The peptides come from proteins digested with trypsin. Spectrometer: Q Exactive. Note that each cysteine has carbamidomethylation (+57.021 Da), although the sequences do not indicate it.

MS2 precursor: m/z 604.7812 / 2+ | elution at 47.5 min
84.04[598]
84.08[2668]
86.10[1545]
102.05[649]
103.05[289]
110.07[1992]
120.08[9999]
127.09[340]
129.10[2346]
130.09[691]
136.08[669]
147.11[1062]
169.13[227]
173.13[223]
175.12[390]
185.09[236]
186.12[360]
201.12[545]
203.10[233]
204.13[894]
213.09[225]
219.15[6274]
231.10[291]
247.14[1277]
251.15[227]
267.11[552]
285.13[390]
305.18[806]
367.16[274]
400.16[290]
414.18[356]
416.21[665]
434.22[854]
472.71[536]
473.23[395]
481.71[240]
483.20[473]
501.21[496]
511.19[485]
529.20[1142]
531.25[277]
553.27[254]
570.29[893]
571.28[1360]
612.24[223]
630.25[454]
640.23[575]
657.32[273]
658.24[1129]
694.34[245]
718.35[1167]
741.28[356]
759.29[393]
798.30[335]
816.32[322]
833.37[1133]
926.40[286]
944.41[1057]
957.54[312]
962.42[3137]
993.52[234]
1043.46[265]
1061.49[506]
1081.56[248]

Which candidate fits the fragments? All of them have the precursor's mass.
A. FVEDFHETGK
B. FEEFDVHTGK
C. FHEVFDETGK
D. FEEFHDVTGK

The peptide is FVEDFHETGK (A). Match counts for b and y ions: 12 for A, 5 for B, 8 for C and 5 for D.

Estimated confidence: confident
Peak labels: 84.04 (imm. E-H2O) | 84.08 (imm. K-NH3) | 102.05 (imm. E) | 110.07 (imm. H) | 120.08 (imm. F) | 129.10 (y(1)-H2O) | 130.09 (y(1)-NH3) | 147.11 (y(1)) | 186.12 (y(2)-H2O) | 203.10 (internal ET-CO) | 204.13 (y(2)) | 213.09 (internal ET-H2O) | 219.15 (a(2)) | 231.10 (internal ET) | 247.14 (b(2)) | 267.11 (internal HE) | 285.13 (internal FH) | 305.18 (y(3)) | 400.16 (internal DFH) | 414.18 (internal FHE) | 416.21 (y(4)-H2O) | 434.22 (y(4)) | 472.71 (y(8)-H2O^2+) | 481.71 (y(8)^2+) | 529.20 (internal EDFH) | 531.25 (y(9)^2+) | 553.27 (y(5)-H2O) | 571.28 (y(5)) | 718.35 (y(6)) | 833.37 (y(7)) | 944.41 (y(8)-H2O) | 962.42 (y(8)) | 1061.49 (y(9))